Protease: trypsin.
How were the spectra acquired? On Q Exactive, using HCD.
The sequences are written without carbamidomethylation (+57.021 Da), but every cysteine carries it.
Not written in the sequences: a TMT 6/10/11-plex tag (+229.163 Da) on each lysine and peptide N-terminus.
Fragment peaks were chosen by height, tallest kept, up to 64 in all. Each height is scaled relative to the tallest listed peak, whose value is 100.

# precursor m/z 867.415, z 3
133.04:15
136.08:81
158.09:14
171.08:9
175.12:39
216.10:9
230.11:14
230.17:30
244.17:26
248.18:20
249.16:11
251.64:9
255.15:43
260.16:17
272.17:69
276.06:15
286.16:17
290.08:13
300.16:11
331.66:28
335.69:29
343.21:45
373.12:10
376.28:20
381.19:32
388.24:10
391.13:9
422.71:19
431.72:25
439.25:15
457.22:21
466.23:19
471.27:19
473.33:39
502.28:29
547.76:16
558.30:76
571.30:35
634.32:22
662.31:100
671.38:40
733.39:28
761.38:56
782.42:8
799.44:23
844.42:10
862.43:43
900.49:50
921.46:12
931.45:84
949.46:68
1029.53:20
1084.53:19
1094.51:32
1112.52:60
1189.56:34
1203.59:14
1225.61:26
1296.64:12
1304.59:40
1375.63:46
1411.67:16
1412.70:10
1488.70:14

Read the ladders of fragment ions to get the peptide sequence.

The precursor ion at m/z 867.415 carries charge 3+, so its neutral mass is 2599.223 Da.

We read the y series from the C-terminus, starting from water plus a proton (19.018):
y1 175.12: +156.10 = R
y2 272.17: +97.05 = P
y3 343.21: +71.04 = A
y4 471.27: +128.06 = Q
y5 558.30: +87.03 = S
y6 671.38: +113.08 = L/I
y7 799.44: +128.06 = Q
y8 900.49: +101.05 = T
y9 1029.53: +129.04 = E
y10 1189.56: +160.03 = C(+57.02)
y11 1304.59: +115.03 = D
y12 1375.63: +71.04 = A
y13 1488.70: +113.07 = L/I
Subtracting the last y ion from MH+: 1111.53 = unidentified residues

b series from the N-terminal end, starting value H+ (1.007):
b2 388.24: +387.23 = a mass that would fit A + S, or G + T, after taking off the terminal +229.16
b3 502.28: +114.04 = N
b4 662.31: +160.03 = C(+57.02)
b5 761.38: +99.07 = V
b6 862.43: +101.05 = T
b7 949.46: +87.03 = S
b8 1112.52: +163.06 = Y
b9 1225.61: +113.09 = L/I
b10 1296.64: +71.03 = A
b11 1411.67: +115.03 = D

That gives <gap 387.23>NCVTSYLADCETQLSQAPR; these steps do not settle the rest. Mass does not tell L from I, so L stands for either.

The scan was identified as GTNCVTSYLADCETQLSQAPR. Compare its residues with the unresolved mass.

387.23: [+229.1629]-GT, 387.232 by calculation
Whole peptide: calculated 2599.221 Da, measured 2599.223.

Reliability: 0.99
Marked peaks:
133.04,imm. C(cam)
136.08,imm. Y
158.09,y1-NH3
175.12,y1
216.10,internal-TN
230.11,internal-TQ
230.17,whole tag
255.15,y2-NH3
272.17,y2
276.06,internal-DC
290.08,internal-CE
300.16,internal-LAD
343.21,y3
373.12,internal-CET-H2O
388.24,b2
391.13,internal-CET
471.27,y4
502.28,b3
558.30,y5
634.32,a4
662.31,b4
671.38,y6
733.39,a5
761.38,b5
782.42,y7-NH3
799.44,y7
844.42,b6-H2O
862.43,b6
900.49,y8
921.46,a7
931.45,b7-H2O
949.46,b7
1029.53,y9
1084.53,a8
1094.51,b8-H2O
1112.52,b8
1189.56,y10
1225.61,b9
1296.64,b10
1304.59,y11
1375.63,y12
1411.67,b11
1488.70,y13